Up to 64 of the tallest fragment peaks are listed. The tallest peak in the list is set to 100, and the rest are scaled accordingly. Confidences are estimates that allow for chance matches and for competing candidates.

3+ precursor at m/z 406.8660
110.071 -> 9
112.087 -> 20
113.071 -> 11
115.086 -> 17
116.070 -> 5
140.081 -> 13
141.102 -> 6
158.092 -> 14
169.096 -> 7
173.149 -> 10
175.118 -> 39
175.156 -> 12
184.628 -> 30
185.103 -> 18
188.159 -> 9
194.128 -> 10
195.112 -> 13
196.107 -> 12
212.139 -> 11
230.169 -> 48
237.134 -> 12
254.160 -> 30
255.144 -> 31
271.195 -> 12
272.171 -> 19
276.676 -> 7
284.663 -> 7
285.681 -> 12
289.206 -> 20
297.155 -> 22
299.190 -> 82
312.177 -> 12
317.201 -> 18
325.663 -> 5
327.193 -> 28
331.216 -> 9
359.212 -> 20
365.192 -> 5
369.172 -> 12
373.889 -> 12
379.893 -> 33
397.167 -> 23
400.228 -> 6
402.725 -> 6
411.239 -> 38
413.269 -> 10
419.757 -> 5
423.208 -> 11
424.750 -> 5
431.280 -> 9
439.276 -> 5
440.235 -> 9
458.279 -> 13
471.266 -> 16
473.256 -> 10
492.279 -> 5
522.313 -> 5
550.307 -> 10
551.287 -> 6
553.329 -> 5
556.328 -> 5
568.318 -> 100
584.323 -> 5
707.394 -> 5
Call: (tmt)-EVGS(ph)PQHR (good)
Modifications: a TMT 6/10/11-plex tag on the N-terminus and phosphorylation on S4
Chemical formula: C45[13C]4H81N15[15N]O18P
Monoisotopic mass: 1217.5757 Da
Matched intensity: 20%
Cleavages seen: 5 of 7
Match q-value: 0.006
Residues whose order the peaks leave open: G3-P5
Annotated peaks:
- 175.118: y1
- 312.177: y2
- 440.235: y3
- 359.212: b1
- 458.279: b2
- 158.092: y1-NH3
- 423.208: y3-NH3
- 584.323: b4-H3PO4
- 331.216: a1
- 110.071: Imm-H
- 112.087: Imm-R-NH3
- 230.169: intact tag

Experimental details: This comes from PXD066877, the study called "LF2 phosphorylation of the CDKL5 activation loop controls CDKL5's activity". Sample source (organism): Chlamydomonas reinhardtii. Sample conditions: method: TMT 6-plex, Q Exactive Plus. Digestion protease: trypsin. The technique used to fragment the peptides was HCD.